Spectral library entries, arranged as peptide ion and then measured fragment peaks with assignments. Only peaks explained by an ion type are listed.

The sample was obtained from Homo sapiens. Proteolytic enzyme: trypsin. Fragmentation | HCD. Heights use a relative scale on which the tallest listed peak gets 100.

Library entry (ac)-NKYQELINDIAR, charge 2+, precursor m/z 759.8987
136.08 10 imm Y
175.12 13 y1
267.14 12 b2-H2O
268.13 20 b2-NH3
285.15 17 b2
359.24 13 y3
430.21 9 b3-H2O
448.22 23 b3
588.31 17 y5
681.87 19 y11++
701.39 24 y6
705.31 5 b5
750.89 21 parent-H2O++
751.39 24 parent-NH3++
814.48 31 y7
943.52 42 y8
1054.55 10 y9-NH3
1071.58 82 y9
1217.61 5 y10-NH3
1234.64 100 y10
Confidence in the match: very strong, 99%